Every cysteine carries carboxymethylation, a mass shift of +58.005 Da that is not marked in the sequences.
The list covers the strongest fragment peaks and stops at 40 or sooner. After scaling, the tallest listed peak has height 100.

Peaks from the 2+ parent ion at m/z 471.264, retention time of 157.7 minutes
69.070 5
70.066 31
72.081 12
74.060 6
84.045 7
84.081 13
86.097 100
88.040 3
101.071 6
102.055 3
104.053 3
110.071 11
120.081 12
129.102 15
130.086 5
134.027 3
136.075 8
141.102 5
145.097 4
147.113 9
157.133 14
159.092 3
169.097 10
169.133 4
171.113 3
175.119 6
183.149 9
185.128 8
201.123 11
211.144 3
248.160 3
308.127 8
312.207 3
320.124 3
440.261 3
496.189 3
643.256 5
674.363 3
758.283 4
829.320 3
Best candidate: PAVSFPAPR - 0.50
Labelled peaks:
69.070 5 ?
70.066 31 immonium P
72.081 12 immonium V
74.060 6 ?
84.045 7 ?
84.081 13 ?
86.097 100 ?
88.040 3 ?
101.071 6 ?
102.055 3 ?
104.053 3 ?
110.071 11 ?
120.081 12 immonium F
129.102 15 ?
130.086 5 ?
134.027 3 ?
136.075 8 ?
141.102 5 a2
145.097 4 ?
147.113 9 ?
157.133 14 ?
159.092 3 ?
169.097 10 b2
169.133 4 ?
171.113 3 ?
175.119 6 y1
183.149 9 ?
185.128 8 ?
201.123 11 ?
211.144 3 ?
248.160 3 ?
308.127 8 ?
312.207 3 ?
320.124 3 ?
440.261 3 y4
496.189 3 ?
643.256 5 ?
674.363 3 y6
758.283 4 ?
829.320 3 ?

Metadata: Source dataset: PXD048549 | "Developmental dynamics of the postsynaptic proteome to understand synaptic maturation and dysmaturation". Organisms in this study: Callithrix jacchus and Mus musculus. Proteolytic enzyme: trypsin. MS instrument: Q Exactive HF-X | fragmentation: HCD.